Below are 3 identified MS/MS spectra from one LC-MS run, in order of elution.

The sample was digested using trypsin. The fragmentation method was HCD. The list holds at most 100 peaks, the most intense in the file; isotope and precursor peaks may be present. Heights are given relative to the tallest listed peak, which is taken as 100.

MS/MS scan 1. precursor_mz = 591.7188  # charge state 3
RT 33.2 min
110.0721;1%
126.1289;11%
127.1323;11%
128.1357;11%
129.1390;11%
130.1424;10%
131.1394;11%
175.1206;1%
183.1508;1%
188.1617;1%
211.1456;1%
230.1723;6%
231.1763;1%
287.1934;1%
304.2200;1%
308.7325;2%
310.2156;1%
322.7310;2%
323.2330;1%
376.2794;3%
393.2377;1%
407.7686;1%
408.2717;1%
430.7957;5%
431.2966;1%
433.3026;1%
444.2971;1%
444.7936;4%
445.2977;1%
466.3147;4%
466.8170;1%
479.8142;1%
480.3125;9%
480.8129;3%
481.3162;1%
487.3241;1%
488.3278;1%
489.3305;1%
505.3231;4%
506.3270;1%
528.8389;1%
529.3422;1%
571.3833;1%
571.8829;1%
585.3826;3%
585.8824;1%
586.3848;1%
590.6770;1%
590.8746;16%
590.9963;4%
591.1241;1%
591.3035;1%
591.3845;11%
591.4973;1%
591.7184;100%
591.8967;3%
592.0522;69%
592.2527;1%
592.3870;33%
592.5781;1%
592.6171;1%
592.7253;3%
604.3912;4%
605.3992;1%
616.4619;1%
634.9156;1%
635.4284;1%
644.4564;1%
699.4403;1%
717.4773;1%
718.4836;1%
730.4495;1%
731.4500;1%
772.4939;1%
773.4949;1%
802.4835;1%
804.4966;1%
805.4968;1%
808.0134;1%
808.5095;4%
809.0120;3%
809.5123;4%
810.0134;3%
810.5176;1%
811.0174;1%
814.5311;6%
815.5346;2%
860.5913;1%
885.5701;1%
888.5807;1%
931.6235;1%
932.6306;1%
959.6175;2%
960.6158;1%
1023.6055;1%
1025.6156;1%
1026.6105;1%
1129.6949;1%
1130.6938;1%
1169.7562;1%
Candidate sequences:
- (tmt)-GK(tmt)PFAPLVEK(tmt) (99%)
Modifications: a TMT 6/10/11-plex tag on the N-terminus, a TMT 6/10/11-plex tag on K2 and a TMT 6/10/11-plex tag on K10
Elemental formula: C76[13C]12H144N15[15N]3O19
Peak labels: reporter (126.13), reporter (127.13), reporter (128.14), reporter (129.14), reporter (130.14), reporter (131.14), PL-CO internal (183.15), PL internal (211.15), whole tag (230.17), whole tag M+1 (231.18), b1 (287.19), PLV internal (310.22), b2 2+ (322.73), b2 2+ M+1 (323.23), y1 (376.28), y5 2+ (407.77), y5 2+ M+1 (408.27), b4 2+ (444.79), b4 2+ M+1 (445.30), b5 2+ (480.31), b5 2+ M+1 (480.81), b5 2+ M+2 (481.32), y2 (505.32), y2 M+1 (506.33), b6 2+ (528.84), b6 2+ M+1 (529.34), b7 2+ (585.38), b7 2+ M+1 (585.88), y3-H2O (586.38), parent 3+ (591.72), parent 3+ M+1 (592.05), parent 3+ M+2 (592.39), parent 3+ M+3 (592.73), y3 (604.39), y3 M+1 (605.40), a2 (616.46), b8 2+ (634.92), b2 (644.46), b9 2+ (699.44), y4 (717.48), y4 M+1 (718.48), y5 (814.53), y5 M+1 (815.53), y6 (885.57), b4 (888.58), a5 (931.62), a5 M+1 (932.63), b5 (959.62), b5 M+1 (960.62), y8 (1129.69), y8 M+1 (1130.69), b7 (1169.76)

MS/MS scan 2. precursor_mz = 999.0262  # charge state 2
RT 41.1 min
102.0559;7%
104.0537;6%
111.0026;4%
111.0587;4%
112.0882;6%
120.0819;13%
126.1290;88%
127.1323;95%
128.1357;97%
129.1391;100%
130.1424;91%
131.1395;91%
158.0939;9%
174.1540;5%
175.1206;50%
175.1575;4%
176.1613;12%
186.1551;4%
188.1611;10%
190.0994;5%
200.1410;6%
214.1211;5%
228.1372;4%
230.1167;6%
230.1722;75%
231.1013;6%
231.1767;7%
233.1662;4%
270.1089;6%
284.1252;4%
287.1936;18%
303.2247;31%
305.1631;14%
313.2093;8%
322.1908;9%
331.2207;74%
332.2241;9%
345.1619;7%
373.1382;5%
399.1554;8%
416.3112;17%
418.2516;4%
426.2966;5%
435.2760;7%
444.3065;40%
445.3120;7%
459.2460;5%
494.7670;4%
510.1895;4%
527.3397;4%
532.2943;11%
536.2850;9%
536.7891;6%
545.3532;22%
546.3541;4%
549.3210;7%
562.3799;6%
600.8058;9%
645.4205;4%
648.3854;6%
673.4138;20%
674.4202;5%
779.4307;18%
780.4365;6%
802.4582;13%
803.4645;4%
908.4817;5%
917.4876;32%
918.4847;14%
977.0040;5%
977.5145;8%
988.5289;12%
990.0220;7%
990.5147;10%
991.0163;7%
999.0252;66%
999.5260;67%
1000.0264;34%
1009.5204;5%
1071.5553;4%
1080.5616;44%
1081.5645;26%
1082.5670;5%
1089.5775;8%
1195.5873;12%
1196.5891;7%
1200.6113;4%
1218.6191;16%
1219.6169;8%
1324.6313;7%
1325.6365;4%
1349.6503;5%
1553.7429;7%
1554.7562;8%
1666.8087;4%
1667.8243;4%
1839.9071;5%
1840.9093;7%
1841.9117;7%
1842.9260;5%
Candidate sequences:
- (tmt)-TITQEDATEMVNLFR (99%)
Modifications: a TMT 6/10/11-plex tag on the N-terminus
Elemental formula: C83[13C]4H142N21[15N]O29S
Peak labels: imm. E (102.06), imm. M (104.05), imm. R-NH3 (112.09), imm. F (120.08), reporter (126.13), reporter (127.13), reporter (128.14), reporter (129.14), reporter (130.14), reporter (131.14), y1-NH3 (158.09), y1 (175.12), NL-CO internal (200.14), VN internal (214.12), NL internal (228.14), TQ internal (230.12), whole tag (230.17), TE internal (231.10), whole tag M+1 (231.18), a1 (303.22), y2-NH3 (305.16), y2 (322.19), b1 (331.22), b1 M+1 (332.22), MVN internal (345.16), QED internal (373.14), a2 (416.31), y3-NH3 (418.25), b2-H2O (426.30), y3 (435.28), b2 (444.31), b2 M+1 (445.31), b3-H2O (527.34), y4-NH3 (532.29), b3 (545.35), b3 M+1 (546.35), y4 (549.32), a4 (645.42), y5 (648.39), b4 (673.41), b4 M+1 (674.42), y6 (779.43), y6 M+1 (780.44), b5 (802.46), b5 M+1 (803.46), y7 (908.48), b6 (917.49), b6 M+1 (918.48), b7 (988.53), parent-H2O 2+ (990.02), parent-NH3 2+ (990.51), parent-NH3 2+ M+1 (991.02), parent 2+ (999.03), parent 2+ M+1 (999.53), parent 2+ M+2 (1000.03), y8 (1009.52), b8-H2O (1071.56), y9 (1080.56), y9 M+1 (1081.56), y9 M+2 (1082.57), b8 (1089.58), y10 (1195.59), y10 M+1 (1196.59), b9-H2O (1200.61), b9 (1218.62), b9 M+1 (1219.62), y11 (1324.63), y11 M+1 (1325.64), b10 (1349.65), y13 (1553.74), y13 M+1 (1554.76)

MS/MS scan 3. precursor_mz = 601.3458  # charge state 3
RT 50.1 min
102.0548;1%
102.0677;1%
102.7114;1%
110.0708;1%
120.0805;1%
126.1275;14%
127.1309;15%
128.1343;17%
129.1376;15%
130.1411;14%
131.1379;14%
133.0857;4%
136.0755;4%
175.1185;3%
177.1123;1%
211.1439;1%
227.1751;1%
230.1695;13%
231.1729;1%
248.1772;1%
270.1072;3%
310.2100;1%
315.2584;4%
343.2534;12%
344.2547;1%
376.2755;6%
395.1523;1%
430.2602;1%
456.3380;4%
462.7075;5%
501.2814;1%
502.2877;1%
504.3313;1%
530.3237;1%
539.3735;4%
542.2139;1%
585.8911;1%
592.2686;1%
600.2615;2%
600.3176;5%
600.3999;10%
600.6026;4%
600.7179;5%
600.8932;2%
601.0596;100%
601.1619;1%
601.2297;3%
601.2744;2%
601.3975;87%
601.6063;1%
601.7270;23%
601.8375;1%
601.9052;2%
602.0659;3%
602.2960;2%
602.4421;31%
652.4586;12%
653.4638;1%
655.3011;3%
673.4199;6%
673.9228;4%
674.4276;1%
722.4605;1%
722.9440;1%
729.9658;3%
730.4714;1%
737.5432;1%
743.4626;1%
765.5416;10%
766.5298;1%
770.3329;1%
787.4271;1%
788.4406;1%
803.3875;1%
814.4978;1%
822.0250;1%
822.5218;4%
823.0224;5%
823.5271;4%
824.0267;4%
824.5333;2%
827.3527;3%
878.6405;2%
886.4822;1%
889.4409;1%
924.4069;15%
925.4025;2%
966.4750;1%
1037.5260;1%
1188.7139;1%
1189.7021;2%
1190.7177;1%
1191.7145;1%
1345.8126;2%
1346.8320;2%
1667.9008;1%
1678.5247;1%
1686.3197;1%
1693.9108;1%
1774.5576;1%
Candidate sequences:
- [+229.1629]-IPVLLLPGDLFAC[+45.9877]R (90%)
Peak labels: imm. F (120.08), reporter (126.13), reporter (127.13), reporter (128.13), reporter (129.14), reporter (130.14), reporter (131.14), y1 (175.12), LP internal (211.14), LL internal (227.18), whole tag (230.17), whole tag M+1 (231.17), PGD internal (270.11), PVL internal (310.21), a1 (315.26), b1 (343.25), b1 M+1 (344.25), y3 (395.15), y8 2+ (462.71), b3 (539.37), y4 (542.21), b4 (652.46), b4 M+1 (653.46), y5 (655.30), a5 (737.54), b5 (765.54), y6 (770.33), y7 (827.35), y8 (924.41), y8 M+1 (925.40)